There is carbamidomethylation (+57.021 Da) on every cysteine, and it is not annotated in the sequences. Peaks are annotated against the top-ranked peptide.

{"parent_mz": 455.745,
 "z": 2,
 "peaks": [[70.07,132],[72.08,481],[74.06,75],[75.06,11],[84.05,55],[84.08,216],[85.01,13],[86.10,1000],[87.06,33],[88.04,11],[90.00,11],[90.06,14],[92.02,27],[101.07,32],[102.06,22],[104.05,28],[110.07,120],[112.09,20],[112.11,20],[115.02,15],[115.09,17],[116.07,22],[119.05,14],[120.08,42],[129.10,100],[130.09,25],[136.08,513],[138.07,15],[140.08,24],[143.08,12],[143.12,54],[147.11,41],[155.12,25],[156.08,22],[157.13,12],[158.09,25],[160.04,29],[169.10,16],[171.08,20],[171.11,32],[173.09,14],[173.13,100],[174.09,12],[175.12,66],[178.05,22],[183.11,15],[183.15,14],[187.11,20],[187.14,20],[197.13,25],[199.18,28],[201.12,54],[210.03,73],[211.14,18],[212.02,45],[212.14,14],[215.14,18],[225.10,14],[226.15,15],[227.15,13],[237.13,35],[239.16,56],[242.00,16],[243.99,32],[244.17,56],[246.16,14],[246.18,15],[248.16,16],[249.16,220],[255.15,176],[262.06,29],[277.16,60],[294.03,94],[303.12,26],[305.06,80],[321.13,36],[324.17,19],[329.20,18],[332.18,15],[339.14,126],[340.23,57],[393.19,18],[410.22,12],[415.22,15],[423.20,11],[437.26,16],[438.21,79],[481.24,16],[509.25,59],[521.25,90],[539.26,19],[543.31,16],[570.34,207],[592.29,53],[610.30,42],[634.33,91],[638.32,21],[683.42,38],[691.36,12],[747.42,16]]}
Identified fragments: y1+ +R 175.12 | y2+ +A 246.16 | y3+ +M[+15.9949] 393.19 | y4+ +Q 521.25 | y5+ +I 634.33 | y6+ +L 747.42 | b2+ +YL 277.16 | y1-NH3+ 158.09 | y3-CH4SO+ 329.20 | y5-CH4SO+ 570.34 | y6-CH4SO+ 683.42 | a2+ 249.16 | Imm-Q-NH3 84.05 | Imm-L/I 86.10 | Imm-Q 101.07 | Imm-M 104.05 | Imm-R-NH3 112.09 | Imm-Y 136.08
Sequence: YLIQM[+15.9949]AR
Certainty: 85%
Other candidates: another sequence or form [15%]
Calculated mass: 909.4742 Da
Cleavages seen: 6 of 6
From protein: Programmed cell death protein 5 (Pdcd5, P56812)
Location: 73-79
Residues whose order the peaks leave open: none

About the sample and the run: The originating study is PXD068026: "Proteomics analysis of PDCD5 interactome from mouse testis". The sample comes from Mus musculus. The study identifies proteins that interact with PDCD5 in mouse testis. PDCD5 was immunoprecipitated from wild type mouse testis and the co-purified proteins were identified by LC-MS/MS. Conditions of this sample: material: testis; genotype: wild type; extract: PDCD5 immunoprecipitate. The protein sample was treated with trypsin for digestion. The instrument was Q Exactive Plus. Fragment m/z values are singly charged equivalents where a charge could be assigned, and as recorded otherwise.